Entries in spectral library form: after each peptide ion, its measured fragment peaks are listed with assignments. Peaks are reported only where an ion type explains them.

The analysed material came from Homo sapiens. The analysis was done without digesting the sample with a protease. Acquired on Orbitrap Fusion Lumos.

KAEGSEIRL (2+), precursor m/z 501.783
102.055 1 imm(E)
183.113 1 b2-NH3
200.140 2 b2
329.183 1 b3
401.289 3 y3
492.779 2 prec-H2O 2+
602.281 2 b6
617.364 1 y5
674.386 8 y6
803.429 19 y7
874.466 28 y8
1002.561 100 prec
How sure: confident, 99%

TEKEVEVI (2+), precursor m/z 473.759
102.055 6 imm(E)
132.102 42 y1
203.103 7 a2
231.098 7 b2
231.171 15 y2
470.226 7 b4-H2O
486.258 20 internal EKEV
488.237 16 b4
587.306 16 b5
698.339 17 b6-H2O
716.349 100 b6
716.422 9 y6
787.423 9 a7
797.407 7 b7-H2O
815.418 33 b7
How sure: confident, 99%

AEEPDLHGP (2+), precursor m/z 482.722
102.055 14 imm(E)
110.072 7 imm(H)
155.082 9 y2-H2O
173.093 42 y2
201.088 78 b2
310.152 16 y3
330.131 4 b3
366.179 3 internal DLH
423.237 13 y4
463.232 14 internal PDLH
520.253 15 y5-H2O
538.264 14 y5
617.305 3 y6-H2O
635.317 100 y6
746.351 23 y7-H2O
764.360 22 y7
875.388 2 y8-H2O
How sure: confident, 99%

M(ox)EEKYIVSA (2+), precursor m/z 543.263
136.076 10 imm(Y)
159.077 6 y2-H2O
177.088 78 y2
249.091 5 a2
276.156 8 y3
277.086 8 b2
406.129 12 b3
504.320 5 internal KYIV
534.225 10 b4
633.292 7 b5-CH4SO
669.294 7 a5
679.278 7 b5-H2O
680.400 4 y6
697.289 45 b5
746.375 13 b6-CH4SO
782.378 53 a6
809.443 7 y7
810.373 100 b6
845.444 24 b7-CH4SO
881.447 35 a7
891.432 4 b7-H2O
909.442 62 b7
932.476 7 b8-CH4SO
968.479 6 a8
996.474 12 b8
How sure: confident, 99%

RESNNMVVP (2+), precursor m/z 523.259
102.055 3 imm(E)
104.053 6 imm(M)
116.071 36 y1
215.140 14 y2
487.228 1 b4
601.271 49 b5
656.312 1 y6-NH3
704.318 8 a6
732.313 63 b6
803.386 24 a7
814.355 1 b7-NH3
831.381 100 b7
902.455 39 a8
913.424 1 b8-NH3
930.450 88 b8
How sure: confident, 99%